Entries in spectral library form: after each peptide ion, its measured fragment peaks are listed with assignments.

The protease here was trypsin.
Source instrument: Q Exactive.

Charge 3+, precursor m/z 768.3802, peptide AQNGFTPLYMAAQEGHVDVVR
200.103  100 b2; 211.144  73 PL internal; 183.077  69 b2-NH3; 203.904  58; 1109.570  56 y10; 1180.606  56 y11
781.431  50 y7; 374.208  50 PLY internal; 175.119  48 y1; 1311.646  44 y12; 1072.605  40; 183.149  40 PL-CO internal
373.256  39 y3; 910.474  36 y8; 319.140  34 NGF internal; 1474.709  32 y13; 166.050  32; 1071.604  31
1038.530  30 y9; 385.150  29; 1684.847  28 y15; 488.283  25 y4; 249.159  25 LY-CO internal; 260.106  23
169.134  21; 312.191  19 TPL internal; 420.187  19 NGFT internal; 842.926  18 y15(2+); 184.108  18; 277.154  17 LY internal
402.177  17; 505.248  17 PLYM internal; 172.071  17 NG internal; 317.128  16; 249.123  16 FT internal; 167.081  16
274.187  15 y2; 297.119  15 b3-NH3; 925.443  14; 876.485  14; 243.134  14; 403.161  14
197.128  14; 177.102  14; 215.139  13; 203.924  13; 724.410  12 y6; 203.928  12
203.932  8; 473.214  8; 875.481  8; 762.398  8; 587.350  8 y5; 243.109  8 QN internal
456.189  7; 576.282  7 PLYMA internal; 203.919  7; 203.897  7; 258.108  7 QE internal; 354.140  7 b4-NH3
1063.529  7; 446.185  7; 171.113  7; 257.160  6 y2-NH3
Confidence in the match: 99%

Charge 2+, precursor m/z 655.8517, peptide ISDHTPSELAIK
147.113  100 y1; 110.072  81 immonium H; 204.277  72; 129.102  68 y1-H2O; 757.446  56 y7; 130.087  40 y1-NH3
260.197  39 y2; 554.258  34 b5; 867.384  28 b8; 1051.507  26 b10; 858.492  26 y8; 304.343  22
498.256  20 PSELA internal; 425.214  18 a4; 204.282  12; 1033.495  11 b10-H2O; 331.234  10 y3; 204.286  10
239.114  9 HT internal; 444.318  9 y4; 204.290  9; 938.422  9; 453.210  8 b4; 225.098  8 DH-CO internal
100.748  8; 253.093  8 DH internal; 204.271  7; 136.076  7; 822.729  7; 470.333  6
980.468  6 b9; 467.079  6; 100.750  6; 964.480  6; 323.851  6; 195.088  6
536.246  6 b5-H2O; 1253.382  6; 840.287  6; 335.031  6; 1124.112  6; 283.043  6
468.643  5; 252.956  5; 334.816  5; 129.406  5; 1028.425  5; 415.413  5
1074.399  5; 102.056  5 immonium E; 648.847  5; 100.752  5; 201.123  5 b2; 558.584  5
916.358  5; 133.745  5; 405.413  5; 285.445  5; 716.441  5; 187.144  5
192.924  5; 541.025  5; 372.537  5; 285.273  5
Confidence in the match: 99%

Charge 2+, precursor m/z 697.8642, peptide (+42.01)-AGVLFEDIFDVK
270.145  100 b3; 242.150  75 a3; 129.102  51 y1-H2O; 204.846  47; 204.840  42; 1012.499  30 y8
246.181  27 y2; 392.145  27 FED internal; 147.113  24 y1; 383.229  14 b4; 120.081  13 immonium F; 508.276  12 y4
1125.579  12 y9; 361.209  11 y3; 865.429  10 y7; 113.737  9; 171.076  9 b2; 477.234  8
621.361  8 y5; 106.030  8; 182.586  8; 508.100  8; 100.748  8; 172.288  7
1177.101  7; 222.040  7; 96.874  7; 178.703  7; 235.255  7; 568.375  6
148.554  6; 159.269  6; 144.295  6; 814.768  6; 427.430  6; 908.820  6
97.368  6; 961.994  6; 268.892  6; 182.118  6; 163.720  6; 320.299  6
149.020  5
Confidence in the match: 99%